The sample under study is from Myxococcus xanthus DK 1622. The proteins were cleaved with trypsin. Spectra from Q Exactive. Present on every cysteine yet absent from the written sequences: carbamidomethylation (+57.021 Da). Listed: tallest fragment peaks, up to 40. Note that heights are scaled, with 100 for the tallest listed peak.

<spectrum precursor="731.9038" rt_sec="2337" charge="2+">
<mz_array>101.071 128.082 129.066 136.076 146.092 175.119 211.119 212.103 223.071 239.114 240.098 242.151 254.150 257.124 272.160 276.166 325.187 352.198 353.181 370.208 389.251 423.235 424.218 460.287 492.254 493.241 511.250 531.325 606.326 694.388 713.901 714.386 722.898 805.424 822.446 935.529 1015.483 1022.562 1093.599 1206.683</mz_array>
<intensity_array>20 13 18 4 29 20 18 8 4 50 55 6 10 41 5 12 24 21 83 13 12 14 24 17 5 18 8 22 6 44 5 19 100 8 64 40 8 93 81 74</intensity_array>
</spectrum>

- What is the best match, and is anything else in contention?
  QQLASLQYAALTR (firm)

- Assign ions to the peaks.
  722.898 (precursor-H2O 2+), 1022.562 (y9), 353.181 (b3-NH3), 1093.599 (y10), 1206.683 (y11), 822.446 (y7), 240.098 (b2-NH3), 239.114 (b2-H2O), 694.388 (y6), 257.124 (b2), 935.529 (y8), 424.218 (b4-NH3), 531.325 (y5), 352.198 (b3-H2O), 101.071 (a1), 175.119 (y1), 460.287 (y4), 423.235 (b4-H2O), 370.208 (b3), 276.166 (y2), 389.251 (y3), 254.150 (internal LAS-H2O), 511.250 (b5-NH3), 805.424 (y7-NH3), 242.151 (internal QL), 272.160 (internal LAS), 136.076 (Y immonium)